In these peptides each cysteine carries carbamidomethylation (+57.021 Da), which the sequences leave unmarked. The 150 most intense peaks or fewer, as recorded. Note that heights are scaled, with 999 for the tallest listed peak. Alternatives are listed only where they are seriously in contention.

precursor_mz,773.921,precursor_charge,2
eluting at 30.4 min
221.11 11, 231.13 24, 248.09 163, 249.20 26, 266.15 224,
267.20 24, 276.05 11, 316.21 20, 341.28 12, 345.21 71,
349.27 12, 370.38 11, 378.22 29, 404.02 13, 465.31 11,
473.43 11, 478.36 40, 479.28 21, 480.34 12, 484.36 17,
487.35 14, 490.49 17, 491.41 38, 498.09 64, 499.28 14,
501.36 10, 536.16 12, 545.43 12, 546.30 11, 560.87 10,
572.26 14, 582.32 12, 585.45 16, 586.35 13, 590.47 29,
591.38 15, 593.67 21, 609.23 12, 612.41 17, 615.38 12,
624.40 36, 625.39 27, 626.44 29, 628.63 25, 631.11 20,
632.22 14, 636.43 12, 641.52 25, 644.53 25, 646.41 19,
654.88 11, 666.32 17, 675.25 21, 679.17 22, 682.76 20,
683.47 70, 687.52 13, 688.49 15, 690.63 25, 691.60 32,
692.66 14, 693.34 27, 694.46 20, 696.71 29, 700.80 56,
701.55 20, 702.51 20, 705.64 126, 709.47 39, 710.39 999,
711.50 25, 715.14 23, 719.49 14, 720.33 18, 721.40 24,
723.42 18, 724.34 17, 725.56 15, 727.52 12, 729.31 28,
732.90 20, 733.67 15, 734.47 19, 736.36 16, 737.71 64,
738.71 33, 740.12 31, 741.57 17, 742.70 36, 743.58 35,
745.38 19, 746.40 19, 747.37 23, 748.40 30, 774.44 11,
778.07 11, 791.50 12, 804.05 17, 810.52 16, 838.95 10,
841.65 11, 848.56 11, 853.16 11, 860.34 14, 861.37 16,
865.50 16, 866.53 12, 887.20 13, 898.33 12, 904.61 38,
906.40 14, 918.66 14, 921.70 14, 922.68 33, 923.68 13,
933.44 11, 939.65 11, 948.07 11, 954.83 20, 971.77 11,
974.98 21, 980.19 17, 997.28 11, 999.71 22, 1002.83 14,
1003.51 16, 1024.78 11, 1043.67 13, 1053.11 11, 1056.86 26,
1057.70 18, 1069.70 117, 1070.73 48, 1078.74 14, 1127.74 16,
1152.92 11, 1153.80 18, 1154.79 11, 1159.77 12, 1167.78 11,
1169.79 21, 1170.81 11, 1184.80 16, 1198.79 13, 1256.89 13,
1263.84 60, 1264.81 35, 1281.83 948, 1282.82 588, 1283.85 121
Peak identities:
248.09,b2-H2O
266.15,b2
378.22,y4
478.36,b4
491.41,y5
590.47,y6
591.38,y6 13C
625.39,b5
641.52,y12 2+
705.64,y13 2+
904.61,y9-H2O
922.68,y9
923.68,y9 13C
1069.70,y10
1070.73,y10 13C
1169.79,b10
1170.81,b10 13C
1263.84,y12-H2O
1281.83,y12
1282.82,y12 13C
Candidate: HKPDFGKFVLSSGK
Reliability: 0.99
Modified residues: none
Theoretical neutral mass: 1545.8304 Da
Neutral mass: 1545.827 Da
Order not shown by the fragments: P3-D4, G6-F8, S11-K14

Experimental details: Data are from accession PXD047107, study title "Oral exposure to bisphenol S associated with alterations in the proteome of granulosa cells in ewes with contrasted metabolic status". This sample is of Ovis aries origin. Sample conditions: strain: Ile-de-France; material: granulosa cells from preovulatory follicles; fraction: gel band 2. Enzymatic digestion was performed using trypsin. The spectra were recorded on LTQ Orbitrap Velos. MS2 resolution: low (0.5 m/z tolerance).